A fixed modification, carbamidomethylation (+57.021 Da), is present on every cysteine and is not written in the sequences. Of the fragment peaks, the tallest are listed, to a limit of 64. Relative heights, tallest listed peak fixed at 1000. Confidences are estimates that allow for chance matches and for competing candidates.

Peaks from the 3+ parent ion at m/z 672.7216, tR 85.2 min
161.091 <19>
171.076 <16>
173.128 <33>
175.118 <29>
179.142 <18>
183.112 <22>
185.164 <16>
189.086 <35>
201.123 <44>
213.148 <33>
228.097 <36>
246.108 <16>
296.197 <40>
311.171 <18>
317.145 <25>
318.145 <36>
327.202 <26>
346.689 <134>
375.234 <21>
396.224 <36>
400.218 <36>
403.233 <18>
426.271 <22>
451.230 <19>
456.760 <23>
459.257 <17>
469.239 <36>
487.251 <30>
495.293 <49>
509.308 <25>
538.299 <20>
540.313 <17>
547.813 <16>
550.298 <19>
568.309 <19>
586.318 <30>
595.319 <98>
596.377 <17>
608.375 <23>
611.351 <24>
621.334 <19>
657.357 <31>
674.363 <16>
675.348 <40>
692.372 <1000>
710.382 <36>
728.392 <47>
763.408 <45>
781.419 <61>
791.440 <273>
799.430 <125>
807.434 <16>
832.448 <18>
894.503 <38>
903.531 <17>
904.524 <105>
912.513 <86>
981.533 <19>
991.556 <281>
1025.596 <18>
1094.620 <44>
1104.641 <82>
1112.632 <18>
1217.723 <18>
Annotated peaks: 175.118 y1, 375.234 y3, 538.299 y4, 595.319 y5, 692.372 y6, 346.689 y6²⁺, 791.440 y7, 396.224 y7²⁺, 904.524 y8, 991.556 y9, 1104.641 y10, 1217.723 y11, 189.086 b2, 246.108 b3, 317.145 b4, 487.251 b6, 586.318 b7, 657.357 b8, 728.392 b9, 799.430 b10, 912.513 b11, 1025.596 b12, 1112.632 b13, 674.363 y6-H2O, 675.348 y6-NH3, 171.076 b2-H2O, 228.097 b3-H2O, 469.239 b6-H2O, 568.309 b7-H2O, 710.382 b9-H2O, 781.419 b10-H2O, 894.503 b11-H2O, 1094.620 b13-H2O, 161.091 a2, 459.257 a6, 173.128 IS-CO internal, 183.112 IS-H2O internal, 201.123 IS internal, 318.145 PGY internal, 327.202 AAAL internal
Assignment: STGAGLVAAALISIVPGYISR, probability 0.99
Modifications: none
Calculated mass: 2015.1415 Da
Precursor error: +0.7 ppm
Peptide ends: one end was not made by the enzyme
Order not fixed by the main ion series: S1-T2, G5-L6, I19-S20

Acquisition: Species sampled: Drosophila melanogaster. Recorded for this sample: material: ovary; genotype: transgenic Zucchini-TurboID; treatment: bait: Zucchini-TurboID; extract: streptavidin-enriched biotinylated peptides. Peptides were produced with trypsin as the protease. The instrument was Orbitrap Eclipse, and the fragmentation method was HCD.